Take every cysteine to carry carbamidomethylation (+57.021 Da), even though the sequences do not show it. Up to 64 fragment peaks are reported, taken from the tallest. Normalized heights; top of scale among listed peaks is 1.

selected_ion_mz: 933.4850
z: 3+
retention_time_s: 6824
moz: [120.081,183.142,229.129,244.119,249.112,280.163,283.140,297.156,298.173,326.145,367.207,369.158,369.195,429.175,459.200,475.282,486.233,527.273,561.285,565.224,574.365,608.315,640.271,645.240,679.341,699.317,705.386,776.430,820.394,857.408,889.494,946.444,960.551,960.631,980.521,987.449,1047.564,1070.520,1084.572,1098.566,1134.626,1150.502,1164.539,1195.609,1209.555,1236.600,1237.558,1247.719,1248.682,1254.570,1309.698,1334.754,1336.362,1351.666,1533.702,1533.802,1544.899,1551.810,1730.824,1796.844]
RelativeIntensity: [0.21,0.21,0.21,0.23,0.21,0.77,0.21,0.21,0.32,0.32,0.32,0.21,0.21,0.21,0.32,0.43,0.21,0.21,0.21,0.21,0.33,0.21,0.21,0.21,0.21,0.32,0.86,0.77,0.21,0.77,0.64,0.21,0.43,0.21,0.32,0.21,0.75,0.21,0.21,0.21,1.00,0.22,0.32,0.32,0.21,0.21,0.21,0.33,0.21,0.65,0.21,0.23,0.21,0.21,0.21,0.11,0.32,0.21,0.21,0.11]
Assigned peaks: 475.282: y5; 574.365: y6 +V; 705.386: y7 +M; 776.430: y8 +A; 960.551: y10 +AL; 1134.626: y12 +SS; 1247.719: y13 +I; 1334.754: y14 +S; 1544.899: y16 +PI; 857.408: b10; 1254.570: b13 +FYS; 297.156: b4-H2O; 987.449: b11-NH3; 1150.502: b12-NH3; 1237.558: b13-NH3; 280.163: int. SPI-H2O; 298.173: int. SPI; 120.081: F immonium
Matches:
1. ISGGNASGNVFYSPISISSALAMVSLGAK, 0.90
Modified residues: none; Molecular formula: C123H200N32O40S; Precursor mass error: +0.4 ppm; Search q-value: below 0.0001

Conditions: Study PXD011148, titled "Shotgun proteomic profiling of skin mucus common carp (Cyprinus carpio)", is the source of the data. The sample was obtained from Cyprinus carpio. Recorded for this sample: material: skin mucus; treatment: Ichthyophthirius multifiliis exposure by cohabitation; time: 1 day post-exposure; group: exposed 1 day. enzyme=trypsin. MS instrument: TripleTOF 5600.